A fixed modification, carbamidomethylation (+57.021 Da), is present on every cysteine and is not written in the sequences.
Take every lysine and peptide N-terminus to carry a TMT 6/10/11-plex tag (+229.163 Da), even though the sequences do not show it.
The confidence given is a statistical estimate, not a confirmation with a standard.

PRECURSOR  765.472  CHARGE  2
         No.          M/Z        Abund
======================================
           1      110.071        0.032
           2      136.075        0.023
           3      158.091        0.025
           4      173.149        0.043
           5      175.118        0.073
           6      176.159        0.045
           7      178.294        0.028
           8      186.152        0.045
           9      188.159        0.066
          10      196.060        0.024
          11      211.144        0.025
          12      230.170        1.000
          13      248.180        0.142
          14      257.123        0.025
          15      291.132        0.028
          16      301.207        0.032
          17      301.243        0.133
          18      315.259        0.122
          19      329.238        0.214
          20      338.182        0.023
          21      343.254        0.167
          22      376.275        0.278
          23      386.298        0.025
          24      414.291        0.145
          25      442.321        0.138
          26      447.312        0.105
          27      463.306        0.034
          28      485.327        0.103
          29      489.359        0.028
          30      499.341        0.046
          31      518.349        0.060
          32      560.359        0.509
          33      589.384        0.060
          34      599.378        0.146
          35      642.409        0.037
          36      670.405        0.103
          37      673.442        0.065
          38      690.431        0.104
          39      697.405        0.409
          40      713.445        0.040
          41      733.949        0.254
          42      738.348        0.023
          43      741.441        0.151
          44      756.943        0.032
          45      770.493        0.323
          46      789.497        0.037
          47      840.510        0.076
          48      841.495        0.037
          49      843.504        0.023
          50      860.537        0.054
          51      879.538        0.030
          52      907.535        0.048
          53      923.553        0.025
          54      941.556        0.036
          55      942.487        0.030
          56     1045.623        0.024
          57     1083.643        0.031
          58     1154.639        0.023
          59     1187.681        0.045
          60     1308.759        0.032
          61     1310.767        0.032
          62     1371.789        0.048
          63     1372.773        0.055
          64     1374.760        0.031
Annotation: 230.170 tag ion; 376.275 y1; 343.254 b1; 741.441 b6; 414.291 b2; 315.259 a1; 447.312 y2; 690.431 y5; 670.405 b5; 485.327 b3; 840.510 b7; 589.384 y4; 518.349 y3; 860.537 y7; 1187.681 y11; 713.445 a6; 642.409 a5; 789.497 y6; 941.556 b8; 1083.643 b10; 923.553 b8-H2O; 386.298 a2; 257.123 AAN internal; 1045.623 y9; 843.504 y7-NH3
Best candidate: LAANAAVTAAAK - confident, 99%
Modifications: only the fixed ones; Molecular formula: C62[13C]8H122N16[15N]2O19; Explained intensity: 46%; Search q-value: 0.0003; Cleavage: one end was not made by the enzyme; Residues whose order the peaks leave open: N4-A5

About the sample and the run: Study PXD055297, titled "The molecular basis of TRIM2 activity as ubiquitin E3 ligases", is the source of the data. Species listed for the study: Homo sapiens and Mus musculus. Sample conditions: method: TMT isobaric labelling, high pH reversed-phase fractionation, nanoLC-MS/MS DDA; fraction: fraction 3. The proteins had been digested by trypsin. Acquired with HCD fragmentation.